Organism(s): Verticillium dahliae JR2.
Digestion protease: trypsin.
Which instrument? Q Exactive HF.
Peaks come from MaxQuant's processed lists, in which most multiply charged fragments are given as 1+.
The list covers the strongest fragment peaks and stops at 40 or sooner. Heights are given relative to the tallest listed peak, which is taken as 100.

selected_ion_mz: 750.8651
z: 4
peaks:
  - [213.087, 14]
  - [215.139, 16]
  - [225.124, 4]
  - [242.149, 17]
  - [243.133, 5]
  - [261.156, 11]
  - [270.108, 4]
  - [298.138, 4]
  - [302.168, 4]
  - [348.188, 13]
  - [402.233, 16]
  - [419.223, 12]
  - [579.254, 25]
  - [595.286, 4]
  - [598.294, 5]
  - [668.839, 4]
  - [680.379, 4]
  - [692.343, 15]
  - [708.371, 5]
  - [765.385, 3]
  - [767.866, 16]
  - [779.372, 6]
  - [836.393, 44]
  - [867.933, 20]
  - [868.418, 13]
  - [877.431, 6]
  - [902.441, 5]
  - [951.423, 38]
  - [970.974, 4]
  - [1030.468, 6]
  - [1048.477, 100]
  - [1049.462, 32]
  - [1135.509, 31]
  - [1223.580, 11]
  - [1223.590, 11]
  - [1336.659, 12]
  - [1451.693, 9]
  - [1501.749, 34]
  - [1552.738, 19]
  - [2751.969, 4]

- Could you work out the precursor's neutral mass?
  Subtract 1.00728 from the m/z and multiply the result by 4: 2999.431 Da.

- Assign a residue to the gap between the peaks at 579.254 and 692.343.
  Spacing 113.089 -> leucine or isoleucine (L/I), residue mass 113.084.

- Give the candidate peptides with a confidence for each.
  LQTDHIGHTGYIN[Deamidated]TVTISPDGSLC[Carbamidomethyl]ASGGK
Probability correct: 99%

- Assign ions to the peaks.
    261.156 y3
  348.188 y4
  419.223 y5
  579.254 y6
  692.343 y7
  779.372 y8
  836.393 y9
  951.423 y10
  1048.477 y11
  1135.509 y12
  970.974 y19^2+
  242.149 b2
  595.286 b5
  708.371 b6
  765.385 b7
  902.441 b8
  1223.580 b11
  1336.659 b12
  668.839 b12^2+
  1451.693 b13
  1552.738 b14
  1030.468 y11-18
  225.124 b2-17
  767.866 b14-18^2+
  867.933 b16-18^2+
  868.418 b16-17^2+
  213.087 int. PD
  215.139 int. TI
  270.108 int. PDG

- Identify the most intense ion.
  m/z: 1048.477 | Ion: y11 | Description: the last 11 residues (PDGSLCASGGK), charge 1+

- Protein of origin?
  Uncharacterized protein (BJF96_g993, A0A2J8FT54), residues 184 to 212.

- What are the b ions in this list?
  b2, b5, b6, b7, b8, b11, b12, b13 and b14.

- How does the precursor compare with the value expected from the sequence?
  From the calculated m/z, 750.8646, an error of +0.6 ppm follows.